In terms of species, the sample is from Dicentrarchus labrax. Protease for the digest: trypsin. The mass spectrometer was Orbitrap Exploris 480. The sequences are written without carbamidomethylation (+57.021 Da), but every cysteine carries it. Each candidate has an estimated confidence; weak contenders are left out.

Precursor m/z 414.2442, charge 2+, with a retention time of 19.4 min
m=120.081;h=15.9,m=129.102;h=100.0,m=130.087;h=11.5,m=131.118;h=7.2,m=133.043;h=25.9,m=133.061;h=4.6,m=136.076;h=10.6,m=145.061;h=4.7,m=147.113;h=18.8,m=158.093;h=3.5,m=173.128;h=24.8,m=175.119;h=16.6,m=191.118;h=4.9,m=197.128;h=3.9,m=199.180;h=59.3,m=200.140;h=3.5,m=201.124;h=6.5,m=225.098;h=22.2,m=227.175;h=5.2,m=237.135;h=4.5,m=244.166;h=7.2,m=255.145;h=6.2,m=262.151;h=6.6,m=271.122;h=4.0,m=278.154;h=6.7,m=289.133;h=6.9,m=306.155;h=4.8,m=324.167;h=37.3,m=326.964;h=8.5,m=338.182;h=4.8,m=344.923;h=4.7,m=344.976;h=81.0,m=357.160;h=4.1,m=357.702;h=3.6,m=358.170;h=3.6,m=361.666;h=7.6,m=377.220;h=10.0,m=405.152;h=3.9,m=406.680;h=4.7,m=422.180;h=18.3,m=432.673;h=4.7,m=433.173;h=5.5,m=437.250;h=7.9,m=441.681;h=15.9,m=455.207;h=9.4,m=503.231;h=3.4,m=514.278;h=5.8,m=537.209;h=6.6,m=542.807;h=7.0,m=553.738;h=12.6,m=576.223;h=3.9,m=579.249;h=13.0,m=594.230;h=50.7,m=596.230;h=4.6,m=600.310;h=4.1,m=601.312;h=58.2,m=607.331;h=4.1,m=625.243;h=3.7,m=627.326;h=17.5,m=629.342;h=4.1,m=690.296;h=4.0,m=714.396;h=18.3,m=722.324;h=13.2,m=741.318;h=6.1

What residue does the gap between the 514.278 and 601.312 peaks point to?
The residue matching the gap of 87.034 is serine (S), residue mass 87.032.

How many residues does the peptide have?
Length: 7 residues.

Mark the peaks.
y_1-H2O at 129.102 | y_1-NH3 at 130.087 | y_1 at 147.113 | a_2 at 199.180 | b_2 at 227.175 | y_2 at 278.154 | internal-SHV-H2O at 306.155 | internal-SHV at 324.167 | internal-ISH at 338.182 | y_6(2+) at 357.702 | y_3 at 377.220 | internal-ISHV at 437.250 | internal-SHVM at 455.207 | y_4 at 514.278 | y_5 at 601.312 | y_6 at 714.396

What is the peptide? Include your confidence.
LISHVMK, 99%

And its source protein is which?
L-lactate dehydrogenase (ldha, A0A8C4EFY2), residues 15 to 21.

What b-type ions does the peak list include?
b2.